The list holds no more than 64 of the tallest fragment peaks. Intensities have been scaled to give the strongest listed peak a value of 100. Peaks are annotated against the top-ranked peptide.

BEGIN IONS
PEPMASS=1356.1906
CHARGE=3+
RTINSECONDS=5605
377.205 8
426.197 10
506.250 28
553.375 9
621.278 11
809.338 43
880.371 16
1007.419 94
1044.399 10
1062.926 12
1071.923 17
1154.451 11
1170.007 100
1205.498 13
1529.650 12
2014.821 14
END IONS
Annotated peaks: y3 = 377.205, y4 = 506.250, y5 = 621.278, y7 = 809.338, y8 = 880.371, y13 = 1529.650, y17++ = 1007.419, y18++ = 1071.923, y20++ = 1170.007, y21++ = 1205.498, y10-NH3 = 1154.451, y18-H2O++ = 1062.926, b4-H3PO4 = 426.197
Sequence: DQLS(ph)DDEEEEEEEAPVEPEEEKDDQYAGMDEETK, high
Mods: phosphorylation on S4 | Theoretical neutral mass: 4065.5366 Da | Precursor mass error: +3.3 ppm | Intensity explained: 92% | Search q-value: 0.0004 | Protein's organism: Caenorhabditis elegans | Stretches of unproven order: D1-E13, P15-V16, P18-E21, K22-Y26, G28-M29, E32-K34

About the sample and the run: Species: Caenorhabditis elegans. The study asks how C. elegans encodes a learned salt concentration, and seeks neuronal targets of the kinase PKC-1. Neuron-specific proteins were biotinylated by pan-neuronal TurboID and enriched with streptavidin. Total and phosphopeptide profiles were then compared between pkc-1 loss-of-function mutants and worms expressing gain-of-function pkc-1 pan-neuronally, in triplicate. Young adult worms sonicated in PTS buffer; biotinylated proteins enriched on streptavidin agarose; reduced, alkylated, trypsin digested, detergent removed, C18 desalted. Recorded for this sample: material: whole animals, neuronal proteins labelled by TurboID; genotype: pan-neuronal pkc-1(A160E) gain of function; pan-neuronal TurboID; time: young adult; extract: streptavidin-enriched proteins, phosphopeptides. The digest was prepared with trypsin. The mass spectrometer used was Q Exactive HF, with HCD as the fragmentation method.